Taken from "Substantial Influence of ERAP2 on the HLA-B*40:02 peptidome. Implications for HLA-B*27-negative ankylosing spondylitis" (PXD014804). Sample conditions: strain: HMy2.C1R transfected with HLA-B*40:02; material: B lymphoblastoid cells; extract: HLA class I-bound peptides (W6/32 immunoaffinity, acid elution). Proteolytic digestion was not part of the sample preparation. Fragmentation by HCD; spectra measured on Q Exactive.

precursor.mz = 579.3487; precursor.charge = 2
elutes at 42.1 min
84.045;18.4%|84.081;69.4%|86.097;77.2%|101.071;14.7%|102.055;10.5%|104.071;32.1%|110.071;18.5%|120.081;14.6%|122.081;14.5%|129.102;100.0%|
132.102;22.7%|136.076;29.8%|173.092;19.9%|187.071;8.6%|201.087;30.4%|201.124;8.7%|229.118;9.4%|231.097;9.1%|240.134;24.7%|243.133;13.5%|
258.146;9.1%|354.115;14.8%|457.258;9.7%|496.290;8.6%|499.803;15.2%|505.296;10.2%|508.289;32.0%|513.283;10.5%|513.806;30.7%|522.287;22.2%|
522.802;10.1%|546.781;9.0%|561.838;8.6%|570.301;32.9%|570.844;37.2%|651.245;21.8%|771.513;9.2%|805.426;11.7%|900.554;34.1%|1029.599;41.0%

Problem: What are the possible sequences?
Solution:
1. KEELRKELL [85%]
2. anything else [15%]

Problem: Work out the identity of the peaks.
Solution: y1 = 132.102; y6 = 771.513; y7 = 900.554; y8 = 1029.599; b2 = 258.146; b7^2 = 457.258; b8^2 = 513.806; b2-H2O = 240.134; b8-NH3^2 = 505.296; parent-NH3^2 = 570.844; immonium E-H2O = 84.045; immonium K-NH3 = 84.081; immonium L/I = 86.097; immonium E = 102.055

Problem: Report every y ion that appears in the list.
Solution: y1, y6, y7 and y8.

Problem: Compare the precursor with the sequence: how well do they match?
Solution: The calculated value is m/z 579.3481, and the resulting error is +1.1 ppm.

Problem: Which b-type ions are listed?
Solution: b2, b7 and b8.

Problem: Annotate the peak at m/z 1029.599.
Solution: m/z 1029.599 is identified as y8, representing the last 8 residues (EELRKELL), charge 1+.